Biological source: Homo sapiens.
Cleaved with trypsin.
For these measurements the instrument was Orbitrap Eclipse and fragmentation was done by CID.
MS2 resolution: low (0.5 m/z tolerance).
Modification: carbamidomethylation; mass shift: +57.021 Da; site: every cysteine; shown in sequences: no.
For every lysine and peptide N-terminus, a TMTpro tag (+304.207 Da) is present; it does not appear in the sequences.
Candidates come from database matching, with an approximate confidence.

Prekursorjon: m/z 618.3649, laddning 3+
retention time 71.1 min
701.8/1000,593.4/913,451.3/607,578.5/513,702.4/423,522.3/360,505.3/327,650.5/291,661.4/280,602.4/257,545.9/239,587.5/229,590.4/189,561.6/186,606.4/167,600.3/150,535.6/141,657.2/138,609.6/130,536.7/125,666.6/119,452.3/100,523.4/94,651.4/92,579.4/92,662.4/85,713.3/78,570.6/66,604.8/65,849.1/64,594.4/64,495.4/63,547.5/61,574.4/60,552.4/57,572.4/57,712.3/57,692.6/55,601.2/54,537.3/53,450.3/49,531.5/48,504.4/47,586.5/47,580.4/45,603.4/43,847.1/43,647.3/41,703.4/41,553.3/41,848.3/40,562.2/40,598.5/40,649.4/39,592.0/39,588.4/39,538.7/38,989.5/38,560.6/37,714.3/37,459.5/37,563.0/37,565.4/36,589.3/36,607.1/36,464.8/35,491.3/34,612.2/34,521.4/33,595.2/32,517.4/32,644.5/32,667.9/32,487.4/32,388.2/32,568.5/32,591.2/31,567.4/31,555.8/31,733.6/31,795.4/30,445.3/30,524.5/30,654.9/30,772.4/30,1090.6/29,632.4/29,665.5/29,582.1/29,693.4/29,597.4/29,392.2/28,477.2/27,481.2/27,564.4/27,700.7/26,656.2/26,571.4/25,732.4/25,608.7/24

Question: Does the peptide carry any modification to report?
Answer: No, none to report.

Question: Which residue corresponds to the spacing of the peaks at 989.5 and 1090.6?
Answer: The gap comes to 101.1. The residue that fits is threonine (T), residue mass 101.0.

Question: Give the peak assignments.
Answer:
y1 451.3
y2 522.3
y3 650.5
y7(2+) 561.6
b4 732.4
b6 989.5
b7 1090.6
b7(2+) 545.9
b8(2+) 602.4
b9(2+) 666.6
b10(2+) 701.8
y2-NH3 505.3
b8-H2O(2+) 593.4
b3 or y9(2+) 661.4
y1 13C 452.3
y2 13C 523.4
y3 13C 651.4

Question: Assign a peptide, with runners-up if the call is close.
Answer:
* VQEAWATLQAK (99%)

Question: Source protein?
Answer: Spectrin beta chain, non-erythrocytic 5 (SPTBN5, Q9NRC6), residues 3292 to 3302.

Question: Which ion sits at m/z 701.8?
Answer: The peak at m/z 701.8 is assigned to b10(2+), which represents the first 10 residues (VQEAWATLQA), charge 2+.

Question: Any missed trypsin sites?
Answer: No site was missed.